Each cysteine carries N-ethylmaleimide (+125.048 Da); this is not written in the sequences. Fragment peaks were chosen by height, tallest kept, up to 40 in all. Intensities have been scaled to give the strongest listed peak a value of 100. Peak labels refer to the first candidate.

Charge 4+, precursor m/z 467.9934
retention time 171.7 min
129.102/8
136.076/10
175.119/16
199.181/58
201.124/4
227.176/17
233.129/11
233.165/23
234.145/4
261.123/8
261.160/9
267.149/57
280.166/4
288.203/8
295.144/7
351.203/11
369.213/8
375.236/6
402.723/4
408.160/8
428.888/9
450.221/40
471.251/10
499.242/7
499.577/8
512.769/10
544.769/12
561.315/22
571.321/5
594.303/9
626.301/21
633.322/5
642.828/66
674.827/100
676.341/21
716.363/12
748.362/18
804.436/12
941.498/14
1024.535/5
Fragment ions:
136.076: Imm-Y
175.119: y1
199.181: a2
201.124: int(SL)
227.176: b2
233.129: int(PY-CO)
233.165: int(LF-CO)
261.123: int(PY)
261.160: int(LF)
267.149: int(FF-CO)
288.203: y2
295.144: int(FF)
375.236: y3
402.723: y6²⁺
408.160: int(PYM(+15.99))
450.221: y10³⁺
471.251: y7²⁺
499.242: y11³⁺
499.577: y11³⁺ M+1
512.769: y8-CH4SO²⁺
544.769: y8²⁺
561.315: y4
594.303: y9-CH4SO²⁺
626.301: y9²⁺
642.828: y10-CH4SO²⁺
674.827: y10²⁺
676.341: y5
716.363: y11-CH4SO²⁺
748.362: y11²⁺
804.436: y6
941.498: y7
1024.535: y8-CH4SO
Sequence: LLFFPYM(+15.99)HKDWSLR
Chance of being right: 99%
Other possibilities: none in contention
Precursor mass error: +0.1 ppm
Cleavages seen: 12 of 13

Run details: The sample under study is from Drosophila melanogaster. Sample conditions: strain: S2R+; material: cells; genotype: control knockdown (lacZ dsRNA). Cleaved with trypsin. The spectra come from Q Exactive Plus, and fragmentation was by HCD.